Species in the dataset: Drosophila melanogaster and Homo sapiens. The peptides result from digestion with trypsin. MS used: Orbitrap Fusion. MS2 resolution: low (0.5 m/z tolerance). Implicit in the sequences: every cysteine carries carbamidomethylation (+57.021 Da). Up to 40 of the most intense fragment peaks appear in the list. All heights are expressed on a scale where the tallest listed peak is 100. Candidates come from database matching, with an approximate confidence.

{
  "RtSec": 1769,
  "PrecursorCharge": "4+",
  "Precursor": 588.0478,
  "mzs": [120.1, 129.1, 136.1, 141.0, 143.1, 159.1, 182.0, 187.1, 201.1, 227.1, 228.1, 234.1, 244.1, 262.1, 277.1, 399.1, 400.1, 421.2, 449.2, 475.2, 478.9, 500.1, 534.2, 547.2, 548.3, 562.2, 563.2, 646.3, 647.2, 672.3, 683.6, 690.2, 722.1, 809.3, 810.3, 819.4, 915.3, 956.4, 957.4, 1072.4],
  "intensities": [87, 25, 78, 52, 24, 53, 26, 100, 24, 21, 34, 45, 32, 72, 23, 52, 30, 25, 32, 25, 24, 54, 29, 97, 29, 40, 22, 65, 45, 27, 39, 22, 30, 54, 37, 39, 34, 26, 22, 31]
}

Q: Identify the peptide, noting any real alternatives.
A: ADDPTMHLVINADFYVFRPK
Estimated confidence: 0.99

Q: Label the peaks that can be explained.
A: 120.1 -> imm(F), 136.1 -> imm(Y), 159.1 -> a2, 187.1 -> b2, 201.1 -> y3^2, 227.1 -> y2-17, 244.1 -> y2, 399.1 -> b4, 400.1 -> y3, 478.9 -> y7^2, 500.1 -> b5, 547.2 -> y4 or b10^2, 646.3 -> y5, 683.6 -> y17^3, 809.3 -> y6, 810.3 -> y6 isotope, 956.4 -> y7

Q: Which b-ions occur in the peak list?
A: b2, b4 and b5.

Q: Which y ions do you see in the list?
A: y2, y3, y5, y6, y7 and y17.

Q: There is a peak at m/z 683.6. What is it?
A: m/z: 683.6 | Ion: y17^3 | Description: the last 17 residues (PTMHLVINADFYVFRPK), charge 3+